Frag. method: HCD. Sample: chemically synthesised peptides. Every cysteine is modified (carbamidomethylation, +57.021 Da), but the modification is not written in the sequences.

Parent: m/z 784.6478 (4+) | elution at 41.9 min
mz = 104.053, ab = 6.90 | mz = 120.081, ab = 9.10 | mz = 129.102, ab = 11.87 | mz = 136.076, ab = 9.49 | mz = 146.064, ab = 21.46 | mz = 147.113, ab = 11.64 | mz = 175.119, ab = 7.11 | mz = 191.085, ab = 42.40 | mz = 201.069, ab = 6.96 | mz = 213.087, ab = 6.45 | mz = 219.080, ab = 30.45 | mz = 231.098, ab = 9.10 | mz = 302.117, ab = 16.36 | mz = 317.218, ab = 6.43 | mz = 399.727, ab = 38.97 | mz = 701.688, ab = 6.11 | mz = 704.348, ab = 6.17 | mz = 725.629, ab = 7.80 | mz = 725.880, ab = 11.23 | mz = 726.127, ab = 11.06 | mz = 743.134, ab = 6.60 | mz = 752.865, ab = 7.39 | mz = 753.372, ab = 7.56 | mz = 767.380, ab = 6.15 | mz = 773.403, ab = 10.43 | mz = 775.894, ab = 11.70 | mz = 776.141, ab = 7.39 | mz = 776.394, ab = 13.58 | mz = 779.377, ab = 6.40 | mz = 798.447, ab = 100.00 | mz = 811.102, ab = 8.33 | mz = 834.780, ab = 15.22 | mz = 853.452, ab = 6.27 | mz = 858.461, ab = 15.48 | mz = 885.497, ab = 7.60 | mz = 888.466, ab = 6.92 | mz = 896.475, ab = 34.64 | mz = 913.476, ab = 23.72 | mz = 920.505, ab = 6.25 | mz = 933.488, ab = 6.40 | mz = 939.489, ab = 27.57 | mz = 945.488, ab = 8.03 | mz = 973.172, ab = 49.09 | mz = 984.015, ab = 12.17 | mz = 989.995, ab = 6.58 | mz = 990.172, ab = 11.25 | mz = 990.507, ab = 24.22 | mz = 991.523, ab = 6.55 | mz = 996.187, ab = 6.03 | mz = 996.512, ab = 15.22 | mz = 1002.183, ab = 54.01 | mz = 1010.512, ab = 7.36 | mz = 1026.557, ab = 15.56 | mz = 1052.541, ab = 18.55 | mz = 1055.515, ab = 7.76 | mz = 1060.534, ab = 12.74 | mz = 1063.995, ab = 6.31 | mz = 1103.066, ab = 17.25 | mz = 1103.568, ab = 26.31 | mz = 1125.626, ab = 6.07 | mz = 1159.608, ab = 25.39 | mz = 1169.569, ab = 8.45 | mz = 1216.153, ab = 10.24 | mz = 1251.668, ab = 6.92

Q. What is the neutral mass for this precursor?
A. 3134.562 Da; that is (m/z − 1.00728) times 4.

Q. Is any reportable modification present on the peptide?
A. None.

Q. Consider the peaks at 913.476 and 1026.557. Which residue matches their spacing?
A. A difference of 113.081 is observed; it matches leucine or isoleucine (L/I), residue mass 113.084.

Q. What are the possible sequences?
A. MSTENAAILTHCERWPLVIDPQQQGIK
Certainty: 0.99

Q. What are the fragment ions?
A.
* 147.11 = y1
* 317.22 = y3
* 798.45 = y7
* 399.73 = y7++
* 913.48 = y8
* 1026.56 = y9
* 1125.63 = y10
* 984.02 = y16++
* 1052.54 = y17++
* 1103.07 = y18++
* 1159.61 = y19++
* 773.40 = y19+++
* 1216.15 = y20++
* 811.10 = y20+++
* 1251.67 = y21++
* 834.78 = y21+++
* 858.46 = y22+++
* 896.48 = y23+++
* 939.49 = y24+++
* 973.17 = y25+++
* 1002.18 = y26+++
* 219.08 = b2
* 1169.57 = b11
* 1055.52 = b18++
* 129.10 = y1-H2O
* 201.07 = b2-H2O
* 302.12 = b3-H2O
* 191.09 = a2
* 213.09 = DP internal
* 231.10 = TE internal
* 104.05 = M immonium
* 1103.57 = y18++ iso1